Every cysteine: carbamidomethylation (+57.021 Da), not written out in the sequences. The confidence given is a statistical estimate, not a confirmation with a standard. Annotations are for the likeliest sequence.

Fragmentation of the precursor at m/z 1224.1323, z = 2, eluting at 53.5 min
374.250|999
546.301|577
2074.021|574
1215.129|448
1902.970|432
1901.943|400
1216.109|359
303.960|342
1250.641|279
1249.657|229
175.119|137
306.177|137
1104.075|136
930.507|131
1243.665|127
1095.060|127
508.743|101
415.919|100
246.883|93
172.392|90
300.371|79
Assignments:
y1 +R 175.119
y3 +KA 374.250
y5 +GD 546.301
y8 +LRD 930.507
y11 +ALE 1243.665
b19 1901.943
b21 +GD 2074.021
y21-NH3^2 1095.060
p-H2O^2 1215.129
Ranked matches:
#1 AAVPSGASTGIYEALELRDGDKAR (confidence 0.60)
#2 another sequence or form (confidence 0.40)
Observed mass: 2446.250 Da

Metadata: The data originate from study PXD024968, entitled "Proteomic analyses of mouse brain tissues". The sample comes from Mus musculus. Protein digestion was performed with trypsin. Spectra were acquired by HCD fragmentation; the instrument was Q Exactive HF.